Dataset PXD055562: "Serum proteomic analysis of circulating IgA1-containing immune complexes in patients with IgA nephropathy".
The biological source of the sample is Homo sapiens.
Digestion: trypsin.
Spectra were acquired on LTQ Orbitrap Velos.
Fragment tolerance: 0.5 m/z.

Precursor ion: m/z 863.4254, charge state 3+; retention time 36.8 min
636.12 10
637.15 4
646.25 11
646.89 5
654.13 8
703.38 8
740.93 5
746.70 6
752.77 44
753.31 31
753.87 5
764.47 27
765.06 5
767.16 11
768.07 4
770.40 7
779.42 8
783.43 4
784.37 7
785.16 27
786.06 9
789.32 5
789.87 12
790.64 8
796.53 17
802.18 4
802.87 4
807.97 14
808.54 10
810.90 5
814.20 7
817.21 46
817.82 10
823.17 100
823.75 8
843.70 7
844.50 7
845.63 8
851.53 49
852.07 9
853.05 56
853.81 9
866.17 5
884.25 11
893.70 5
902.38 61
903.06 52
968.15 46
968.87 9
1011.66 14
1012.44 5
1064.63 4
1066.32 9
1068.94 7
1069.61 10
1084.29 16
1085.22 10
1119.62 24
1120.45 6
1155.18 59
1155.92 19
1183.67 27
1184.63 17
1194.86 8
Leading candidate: TVDKSTGKPTLYNVSLVMSDTAGTC
ID confidence: 99%
Formula: C109H182N28O40S2
Error: +1.3 ppm
Explained intensity: 60%
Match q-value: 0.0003
Protein match: Immunoglobulin mu heavy chain (P0DOX6)
Protein positions: 551-575
Neutral mass: 2587.254 Da
Termini: one end was not made by the enzyme
Peak labels:
b24^3: 823.17
b17^2: 902.38
b22^2: 1155.18
b16^2: 853.05
b18^2: 968.15
b8: 817.21
b14^2: 752.77
b23^2: 1183.67
y8: 785.16
b21^2: 1119.62
b15^2: 796.53
y11: 1084.29
b19^2: 1011.66
y9: 884.25
y8-18: 767.16
b12^2: 646.25
y11 iso1: 1085.22
y7-18: 636.12
y8 iso1: 786.06
y11-18: 1066.32
y7: 654.13
b13^2: 703.38
b20^2: 1068.94
y9-18: 866.17
y7-18 iso1: 637.15
y8-18 iso1: 768.07